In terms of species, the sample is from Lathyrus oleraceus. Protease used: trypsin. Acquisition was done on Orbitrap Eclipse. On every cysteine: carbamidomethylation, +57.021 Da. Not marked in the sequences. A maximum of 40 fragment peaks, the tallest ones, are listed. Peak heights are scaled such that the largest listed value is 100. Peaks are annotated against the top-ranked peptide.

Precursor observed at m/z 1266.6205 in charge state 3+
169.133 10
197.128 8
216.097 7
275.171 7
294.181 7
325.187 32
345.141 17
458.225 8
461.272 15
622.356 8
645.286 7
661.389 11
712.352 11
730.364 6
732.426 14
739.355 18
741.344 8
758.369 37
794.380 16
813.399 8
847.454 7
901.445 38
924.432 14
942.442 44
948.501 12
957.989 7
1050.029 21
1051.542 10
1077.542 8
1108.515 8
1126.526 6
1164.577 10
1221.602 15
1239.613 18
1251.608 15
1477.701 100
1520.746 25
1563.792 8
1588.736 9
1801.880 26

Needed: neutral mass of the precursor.
3796.840 Da; that is (m/z − 1.00728) times 3.

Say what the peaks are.
275.171	y2 +QK
461.272	y4 +SV
661.389	y6 +SL
732.426	y7 +A
847.454	y8 +D
948.501	y9 +T
1077.542	y10 +E
1164.577	y11 +S
1251.608	y12 +S
1477.701	y14 +PE
739.355	y14^2
1801.880	y17 +PVQ
901.445	y17^2
957.989	y18^2 +L
1050.029	y20^2 +PS
1520.746	y29^2
216.097	b2 +SQ
345.141	b3 +E
458.225	b4 +I
758.369	b7 +TQA
1051.542	b10 +PPV
1239.613	b12 +ST
1588.736	y15-17
794.380	y15-18^2
741.344	b7-17
1221.602	b12-18
169.133	int PV-28
197.128	int PV
294.181	int PPV
325.187	int PVQ
622.356	int PSLPVQ

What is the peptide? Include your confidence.
1. SQEITQAPPVSTTETEPSLPVQPESSETDASLSVQK | 0.99

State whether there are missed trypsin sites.
No.

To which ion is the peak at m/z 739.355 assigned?
The signal at m/z 739.355 is annotated y14^2: the last 14 residues (PESSETDASLSVQK), charge 2+.

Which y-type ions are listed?
y2, y4, y6, y7, y8, y9, y10, y11, y12, y14, y17, y18, y20 and y29.

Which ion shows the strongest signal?
You are looking at y14 at m/z 1477.701, which corresponds to the last 14 residues (PESSETDASLSVQK), charge 1+.